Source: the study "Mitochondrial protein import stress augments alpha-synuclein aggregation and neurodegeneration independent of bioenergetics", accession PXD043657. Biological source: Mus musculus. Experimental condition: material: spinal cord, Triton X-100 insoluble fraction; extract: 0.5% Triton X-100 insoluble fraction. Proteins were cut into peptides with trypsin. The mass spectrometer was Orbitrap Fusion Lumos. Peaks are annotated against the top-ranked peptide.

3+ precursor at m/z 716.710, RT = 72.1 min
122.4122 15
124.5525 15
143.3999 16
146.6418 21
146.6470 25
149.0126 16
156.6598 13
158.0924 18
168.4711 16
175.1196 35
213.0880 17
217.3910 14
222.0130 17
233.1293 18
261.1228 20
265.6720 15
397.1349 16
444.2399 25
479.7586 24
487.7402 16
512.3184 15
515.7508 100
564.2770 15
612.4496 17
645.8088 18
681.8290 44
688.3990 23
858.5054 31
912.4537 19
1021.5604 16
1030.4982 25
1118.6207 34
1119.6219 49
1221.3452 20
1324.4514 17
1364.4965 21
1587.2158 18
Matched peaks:
  175.1196 y1
  688.3990 y6
  858.5054 y8
  1021.5604 y9
  1118.6207 y10
  1030.4982 b7
  515.7508 b7++
  564.2770 b8++
  645.8088 b9++
  158.0924 y1-NH3
Ranking:
* [TMT6plex]-RPSANC[Carbamidomethyl]DPYAVTEAIVR (fairly high)
PTMs: a TMT 6/10/11-plex tag on the N-terminus and carbamidomethylation on C6
Backbone bonds with an ion: 5 of 16
Observed mass: 2147.108 Da